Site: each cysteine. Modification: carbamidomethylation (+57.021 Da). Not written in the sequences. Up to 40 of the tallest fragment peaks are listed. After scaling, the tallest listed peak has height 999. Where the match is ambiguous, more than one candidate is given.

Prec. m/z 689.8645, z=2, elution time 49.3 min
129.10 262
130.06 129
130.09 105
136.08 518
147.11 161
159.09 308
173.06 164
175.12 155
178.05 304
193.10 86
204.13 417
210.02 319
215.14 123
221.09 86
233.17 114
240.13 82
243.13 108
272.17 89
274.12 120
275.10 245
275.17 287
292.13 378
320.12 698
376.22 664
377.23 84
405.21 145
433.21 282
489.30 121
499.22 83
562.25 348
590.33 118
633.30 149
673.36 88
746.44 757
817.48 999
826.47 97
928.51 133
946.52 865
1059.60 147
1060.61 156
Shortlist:
1. N(+0.98)GFLEAGSLLTAGK | almost certain
Modifications: deamidation on N1
Monoisotopic mass: 1377.7140 Da
Precursor error: +0.3 ppm
Share of listed intensity explained: 71%
Cleavages seen: 10 of 13
Measured neutral mass: 1377.714 Da
Order not fixed by the main ion series: N1-G2, G7-L9
Fragment ions:
  129.10 y1-H2O
  130.09 y1-NH3
  147.11 y1
  173.06 b2
  204.13 y2
  215.14 internal-LT
  243.13 internal-LE
  275.17 y3
  292.13 a3
  320.12 b3
  376.22 y4
  405.21 a4
  433.21 b4
  489.30 y5
  562.25 b5
  633.30 b6
  746.44 y8
  817.48 y9
  928.51 y10-H2O
  946.52 y10
  1059.60 y11
  1060.61 y11 13C

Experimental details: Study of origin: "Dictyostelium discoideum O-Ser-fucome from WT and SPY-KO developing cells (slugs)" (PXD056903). The material is from Dictyostelium discoideum. The peptides result from digestion with trypsin. Fragment spectra were generated by HCD and measured on Q Exactive Plus.